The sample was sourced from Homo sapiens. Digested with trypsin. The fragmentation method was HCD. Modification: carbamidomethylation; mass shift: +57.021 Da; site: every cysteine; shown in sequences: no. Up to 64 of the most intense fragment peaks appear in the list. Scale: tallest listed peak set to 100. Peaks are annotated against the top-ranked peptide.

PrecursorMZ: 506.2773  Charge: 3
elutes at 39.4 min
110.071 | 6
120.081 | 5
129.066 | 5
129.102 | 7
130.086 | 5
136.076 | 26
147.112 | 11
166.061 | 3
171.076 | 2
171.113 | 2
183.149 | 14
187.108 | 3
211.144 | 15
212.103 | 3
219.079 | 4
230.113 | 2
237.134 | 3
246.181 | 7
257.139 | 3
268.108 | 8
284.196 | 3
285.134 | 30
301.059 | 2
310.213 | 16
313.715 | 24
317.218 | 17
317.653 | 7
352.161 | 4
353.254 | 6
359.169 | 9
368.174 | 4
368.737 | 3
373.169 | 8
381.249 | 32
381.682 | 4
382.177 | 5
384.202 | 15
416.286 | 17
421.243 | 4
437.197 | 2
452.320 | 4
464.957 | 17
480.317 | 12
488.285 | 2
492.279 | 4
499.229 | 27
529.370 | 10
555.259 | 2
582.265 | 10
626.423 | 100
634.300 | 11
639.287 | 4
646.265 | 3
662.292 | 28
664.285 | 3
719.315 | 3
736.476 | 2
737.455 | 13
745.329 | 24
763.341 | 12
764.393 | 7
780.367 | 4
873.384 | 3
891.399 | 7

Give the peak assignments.
ion	m/z
y1 +K	147.112
y2 +V	246.181
y3 +A	317.218
y4 +V	416.286
y5 +L	529.370
y6 +P	626.423
y6^2+	313.715
b2 +FH	285.134
b3 +V	384.202
b4 +N[+0.9840]	499.229
b5 +Y	662.292
b6 +T	763.341
b6^2+	382.177
b7 +Q	891.399
y1-H2O	129.102
y1-NH3	130.086
y7-NH3	737.455
b6-H2O	745.329
b6-H2O^2+	373.169
b7-H2O	873.384
b7-H2O^2+	437.197
a2	257.139
a5	634.300
int. VA	171.113
int. PL-CO	183.149
int. PL	211.144
int. TQ-H2O	212.103
int. TQ	230.113
int. HV	237.134
int. LVA	284.196
int. PLV	310.213
int. HVN[+0.9840]	352.161
int. PLVA	381.249
int. PLVAV	480.317
imm H	110.071
imm F	120.081
imm Y	136.076

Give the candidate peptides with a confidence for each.
FHVN[+0.9840]YTQPLVAVK
How sure: 0.99
Could also be: none

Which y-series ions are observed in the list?
y1, y2, y3, y4, y5 and y6.

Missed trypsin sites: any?
No missed sites.

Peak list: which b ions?
b2, b3, b4, b5, b6 and b7.